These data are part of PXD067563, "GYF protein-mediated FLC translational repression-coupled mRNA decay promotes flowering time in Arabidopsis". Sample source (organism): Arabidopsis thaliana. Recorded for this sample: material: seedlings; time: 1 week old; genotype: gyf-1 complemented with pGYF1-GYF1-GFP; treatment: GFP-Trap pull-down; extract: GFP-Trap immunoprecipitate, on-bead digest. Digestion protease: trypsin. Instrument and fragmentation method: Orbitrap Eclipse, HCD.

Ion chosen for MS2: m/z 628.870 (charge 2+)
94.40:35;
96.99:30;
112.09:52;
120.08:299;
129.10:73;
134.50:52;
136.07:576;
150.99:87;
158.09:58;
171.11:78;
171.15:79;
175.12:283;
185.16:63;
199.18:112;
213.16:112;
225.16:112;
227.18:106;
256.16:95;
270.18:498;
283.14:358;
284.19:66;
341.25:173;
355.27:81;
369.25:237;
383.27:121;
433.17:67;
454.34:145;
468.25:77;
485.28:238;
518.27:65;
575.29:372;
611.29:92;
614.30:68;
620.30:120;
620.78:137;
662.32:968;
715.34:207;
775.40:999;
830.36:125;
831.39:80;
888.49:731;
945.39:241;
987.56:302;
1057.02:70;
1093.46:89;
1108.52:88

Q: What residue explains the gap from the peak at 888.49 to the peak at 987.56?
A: The residue mass of valine (V) is 99.07, which matches the gap of 99.07.

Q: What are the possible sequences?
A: LGVVLLSGGQGTR, probability 0.99

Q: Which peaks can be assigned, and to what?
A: 175.12: y1; 518.27: y5; 575.29: y6; 662.32: y7; 775.40: y8; 888.49: y9; 987.56: y10; 171.11: b2; 270.18: b3; 369.25: b4; 158.09: y1-NH3; 341.25: a4; 185.16: int. VL-CO; 199.18: int. LL-CO; 213.16: int. VL; 227.18: int. LL; 256.16: int. GVV; 112.09: imm(R-NH3)